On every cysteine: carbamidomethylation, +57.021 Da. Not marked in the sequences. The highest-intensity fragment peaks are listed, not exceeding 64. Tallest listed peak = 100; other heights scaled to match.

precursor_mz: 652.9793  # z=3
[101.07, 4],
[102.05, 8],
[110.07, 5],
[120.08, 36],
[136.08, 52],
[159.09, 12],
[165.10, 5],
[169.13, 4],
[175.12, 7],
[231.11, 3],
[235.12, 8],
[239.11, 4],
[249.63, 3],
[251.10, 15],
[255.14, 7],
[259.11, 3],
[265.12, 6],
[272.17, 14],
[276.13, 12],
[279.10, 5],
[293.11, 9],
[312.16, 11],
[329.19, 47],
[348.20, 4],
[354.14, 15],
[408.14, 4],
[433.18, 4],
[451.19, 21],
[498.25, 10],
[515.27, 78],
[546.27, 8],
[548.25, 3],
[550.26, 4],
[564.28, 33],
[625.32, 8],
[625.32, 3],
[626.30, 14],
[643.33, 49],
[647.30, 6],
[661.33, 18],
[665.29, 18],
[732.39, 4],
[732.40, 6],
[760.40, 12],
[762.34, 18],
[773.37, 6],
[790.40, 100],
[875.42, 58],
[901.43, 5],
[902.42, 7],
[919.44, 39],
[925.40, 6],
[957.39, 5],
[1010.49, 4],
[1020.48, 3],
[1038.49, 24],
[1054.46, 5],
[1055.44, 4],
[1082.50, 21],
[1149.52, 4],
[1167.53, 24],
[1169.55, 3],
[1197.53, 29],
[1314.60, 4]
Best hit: IPHTDPVDYEFQWGPR
Probability: 99%
PTMs: none
Molecular formula: C91H125N23O26
Calculated mass: 1955.9166 Da
Error: -0.3 ppm
Intensity explained: 90%
Peak annotations: 101.07 [imm. Q], 102.05 [imm. E], 110.07 [imm. H], 120.08 [imm. F], 136.08 [imm. Y], 159.09 [imm. W], 165.10 [y3++], 175.12 [y1+], 235.12 [int. PH], 239.11 [int. HT], 249.63 [y4-NH3++], 251.10 [int. DY-CO], 255.14 [y2-NH3+], 265.12 [int. YE-CO], 272.17 [y2+], 276.13 [int. FQ], 279.10 [int. DY], 293.11 [int. YE], 329.19 [y3+], 348.20 [b3+], 354.14 [int. HTD], 408.14 [int. DYE], 451.19 [int. PHTD], 498.25 [y4-NH3+], 515.27 [y4+], 546.27 [b5-H2O+], 548.25 [int. PHTDP], 564.28 [b5+], 626.30 [y5-NH3+], 643.33 [y5+], 647.30 [precursor-NH3+++], 661.33 [b6+], 732.40 [a7+], 760.40 [b7+], 773.37 [y6-NH3+], 790.40 [y6+], 875.42 [b8+], 901.43 [y7-H2O+], 902.42 [y7-NH3+], 919.44 [y7+], 1010.49 [a9+], 1020.48 [b9-H2O+], 1038.49 [b9+], 1082.50 [y8+], 1149.52 [b10-H2O+], 1167.53 [b10+], 1197.53 [y9+], 1314.60 [b11+]

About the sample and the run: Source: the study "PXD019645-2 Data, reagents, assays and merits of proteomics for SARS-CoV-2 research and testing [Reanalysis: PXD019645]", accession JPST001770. The peptides result from digestion with trypsin. Acquisition instrument: Orbitrap Fusion Lumos.